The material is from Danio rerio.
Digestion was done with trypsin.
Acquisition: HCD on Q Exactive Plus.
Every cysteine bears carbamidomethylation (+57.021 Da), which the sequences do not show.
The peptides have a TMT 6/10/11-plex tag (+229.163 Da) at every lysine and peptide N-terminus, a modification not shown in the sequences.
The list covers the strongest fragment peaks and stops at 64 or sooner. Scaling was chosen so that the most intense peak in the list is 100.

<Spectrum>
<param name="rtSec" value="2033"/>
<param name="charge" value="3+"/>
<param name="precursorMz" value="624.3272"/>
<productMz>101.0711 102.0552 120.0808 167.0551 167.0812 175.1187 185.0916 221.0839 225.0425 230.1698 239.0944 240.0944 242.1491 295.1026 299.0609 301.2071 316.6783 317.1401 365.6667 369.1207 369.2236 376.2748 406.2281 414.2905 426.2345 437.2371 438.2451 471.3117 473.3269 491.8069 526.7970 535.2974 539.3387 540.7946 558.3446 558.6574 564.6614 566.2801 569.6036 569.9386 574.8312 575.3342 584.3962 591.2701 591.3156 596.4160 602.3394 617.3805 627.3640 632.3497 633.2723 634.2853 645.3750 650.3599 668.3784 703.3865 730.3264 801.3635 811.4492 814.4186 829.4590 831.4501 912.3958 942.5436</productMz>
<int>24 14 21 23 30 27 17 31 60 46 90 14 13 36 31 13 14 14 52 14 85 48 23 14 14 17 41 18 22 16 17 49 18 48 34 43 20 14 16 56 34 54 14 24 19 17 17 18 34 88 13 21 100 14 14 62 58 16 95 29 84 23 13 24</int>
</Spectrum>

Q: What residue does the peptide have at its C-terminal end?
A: Arginine (R).

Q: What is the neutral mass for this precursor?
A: It comes to 1869.960 Da, via (m/z − 1.00728) × 3.

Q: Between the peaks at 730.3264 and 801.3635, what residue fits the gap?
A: The observed gap, 71.0371, agrees with the residue mass of alanine (A), 71.0371.

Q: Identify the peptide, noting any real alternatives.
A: ALGSSPSIQAPPS[Phospho]PPR (near certain, 99%)

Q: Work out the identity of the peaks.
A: imm. Q 101.0711, SP-H2O internal 167.0812, y(1) 175.1187, SP internal 185.0916, cleaved tag 230.1698, IQ internal 242.1491, b(1) 301.2071, y(6)-H3PO4++ 316.6783, y(5)++ 317.1401, y(6)++ 365.6667, y(3) 369.2236, b(2) 414.2905, PSIQ internal 426.2345, y(4)-H3PO4 438.2451, b(3) 471.3117, y(5)-H3PO4 535.2974, b(4) 558.3446, a(5) 617.3805, b(5)-H2O 627.3640, y(6)-H3PO4 632.3497, y(5) 633.2723, b(5) 645.3750, y(7)-H3PO4 703.3865, y(6) 730.3264, y(7) 801.3635, b(7)-H2O 811.4492, b(7) 829.4590, y(8)-H3PO4 831.4501, y(8)-NH3 912.3958, b(8) 942.5436

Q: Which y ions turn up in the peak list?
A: y1, y3, y5, y6 and y7.

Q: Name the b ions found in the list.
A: b1, b2, b3, b4, b5, b7 and b8.